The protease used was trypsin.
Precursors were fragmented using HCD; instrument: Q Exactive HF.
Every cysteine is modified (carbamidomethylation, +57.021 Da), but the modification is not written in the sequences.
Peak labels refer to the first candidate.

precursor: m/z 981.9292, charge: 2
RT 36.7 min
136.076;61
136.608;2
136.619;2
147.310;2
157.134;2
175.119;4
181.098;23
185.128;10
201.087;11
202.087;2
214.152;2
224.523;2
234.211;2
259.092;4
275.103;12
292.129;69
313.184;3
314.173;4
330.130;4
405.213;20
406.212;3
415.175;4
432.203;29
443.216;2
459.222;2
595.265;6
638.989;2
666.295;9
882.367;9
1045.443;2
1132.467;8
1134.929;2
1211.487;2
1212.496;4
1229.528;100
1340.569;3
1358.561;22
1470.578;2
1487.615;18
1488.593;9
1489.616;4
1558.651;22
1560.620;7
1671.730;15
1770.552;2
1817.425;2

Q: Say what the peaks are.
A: 175.119 is y1+, 432.203 is y3+, 595.265 is y4+, 1045.443 is y8+, 1132.467 is y9+, 1229.528 is y10+, 1358.561 is y11+, 1487.615 is y12+, 1558.651 is y13+, 1671.730 is y14+, 292.129 is b2+, 405.213 is b3+, 415.175 is y3-NH3+, 1212.496 is y10-NH3+, 1340.569 is y11-H2O+, 1470.578 is y12-NH3+, 275.103 is b2-NH3+, 459.222 is b4-NH3+, 157.134 is internal LA-CO, 185.128 is internal LA, 201.087 is internal AE, 259.092 is internal EE, 313.184 is internal QLA, 314.173 is internal LAE, 330.130 is internal AEE, 443.216 is internal LAEE, 136.076 is imm. Y

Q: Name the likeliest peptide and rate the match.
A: YQLAEEPSYSEAYPCR
Confidence in the match: secure, 99%

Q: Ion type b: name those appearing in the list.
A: b2 and b3.